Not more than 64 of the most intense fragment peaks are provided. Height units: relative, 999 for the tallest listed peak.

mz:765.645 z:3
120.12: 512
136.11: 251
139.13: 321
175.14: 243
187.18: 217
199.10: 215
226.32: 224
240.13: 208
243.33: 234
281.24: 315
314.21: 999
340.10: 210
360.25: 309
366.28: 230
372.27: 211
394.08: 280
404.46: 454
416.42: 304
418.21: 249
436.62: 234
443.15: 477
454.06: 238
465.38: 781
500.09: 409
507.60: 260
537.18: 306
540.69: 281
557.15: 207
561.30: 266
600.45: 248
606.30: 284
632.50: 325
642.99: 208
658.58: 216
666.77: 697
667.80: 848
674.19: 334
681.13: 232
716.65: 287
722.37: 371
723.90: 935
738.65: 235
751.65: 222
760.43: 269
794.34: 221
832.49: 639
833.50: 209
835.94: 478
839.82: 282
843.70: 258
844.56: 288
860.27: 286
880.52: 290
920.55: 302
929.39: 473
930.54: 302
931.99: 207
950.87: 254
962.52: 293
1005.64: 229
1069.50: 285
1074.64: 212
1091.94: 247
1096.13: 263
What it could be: {"S(ph)PFEIIS(ph)PPAS(ph)PPEM(ox)VGQR": 0.99}
Modified residues: phosphorylation on S1, phosphorylation on S7, phosphorylation on S11 and oxidation on M15; Intensity explained: 30%; Bond coverage: 6 of 18; Protein match: Microtubule-associated protein 1A (MAP1A, P78559); Position in protein: 1791-1809; Protein's organism: Homo sapiens; Neutral mass: 2293.913 Da; Residues whose order the peaks leave open: S1-A10, P13-E14, M15-V16, G17-Q18
Peaks accounted for:
120.12: 512 Imm-F
136.11: 251 n/a
139.13: 321 n/a
175.14: 243 y1
187.18: 217 n/a
199.10: 215 n/a
226.32: 224 n/a
240.13: 208 n/a
243.33: 234 n/a
281.24: 315 n/a
314.21: 999 b3-H3PO4
340.10: 210 n/a
360.25: 309 y3
366.28: 230 n/a
372.27: 211 n/a
394.08: 280 b3-H2O
404.46: 454 n/a
416.42: 304 n/a
418.21: 249 n/a
436.62: 234 n/a
443.15: 477 b4-H3PO4
454.06: 238 n/a
465.38: 781 y8^2+
500.09: 409 n/a
507.60: 260 n/a
537.18: 306 n/a
540.69: 281 n/a
557.15: 207 n/a
561.30: 266 n/a
600.45: 248 b10^2+
606.30: 284 y5
632.50: 325 y12-H3PO4^2+ or y11^2+
642.99: 208 n/a
658.58: 216 n/a
666.77: 697 n/a
667.80: 848 n/a
674.19: 334 n/a
681.13: 232 n/a
716.65: 287 n/a
722.37: 371 n/a
723.90: 935 n/a
738.65: 235 n/a
751.65: 222 n/a
760.43: 269 n/a
794.34: 221 n/a
832.49: 639 y7
833.50: 209 y7 iso1
835.94: 478 n/a
839.82: 282 n/a
843.70: 258 n/a
844.56: 288 n/a
860.27: 286 n/a
880.52: 290 n/a
920.55: 302 n/a
929.39: 473 y8
930.54: 302 y8 iso1
931.99: 207 n/a
950.87: 254 n/a
962.52: 293 n/a
1005.64: 229 n/a
1069.50: 285 y10-H3PO4
1074.64: 212 n/a
1091.94: 247 n/a
1096.13: 263 n/a

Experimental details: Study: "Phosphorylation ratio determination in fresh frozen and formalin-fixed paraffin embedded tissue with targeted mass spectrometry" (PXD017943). The analysed material came from Homo sapiens. Experimental condition: material: formalin-fixed paraffin-embedded brain tissue; clinical group: glioblastoma multiforme. Which instrument? Orbitrap Fusion Lumos. Fragment masses are of low resolution, good to about 0.5 m/z.